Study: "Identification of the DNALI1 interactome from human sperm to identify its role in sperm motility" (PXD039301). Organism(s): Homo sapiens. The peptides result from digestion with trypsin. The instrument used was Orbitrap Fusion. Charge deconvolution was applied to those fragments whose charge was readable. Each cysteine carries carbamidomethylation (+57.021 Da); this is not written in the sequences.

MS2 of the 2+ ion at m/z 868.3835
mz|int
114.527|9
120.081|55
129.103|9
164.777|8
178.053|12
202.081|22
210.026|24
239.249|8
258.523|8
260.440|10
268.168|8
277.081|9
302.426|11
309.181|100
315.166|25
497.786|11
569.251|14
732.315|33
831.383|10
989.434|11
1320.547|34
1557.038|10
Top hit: NSLTSEDSAVYYCAR
Est. probability: 99%
Mods: only the fixed ones; Chemical formula: C72H110N20O28S; Calculated mass: 1734.7519 Da; Precursor error: +0.3 ppm; Matched intensity: 34%; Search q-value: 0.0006; Specificity: one end was not made by the enzyme; Order not fixed by the main ion series: N1-S2, S5-D7, S8-A9, Y12-R15
Ions assigned:
569.25 → y4
732.32 → y5
831.38 → y6
989.43 → y8
1320.55 → y11
202.08 → b2
315.17 → b3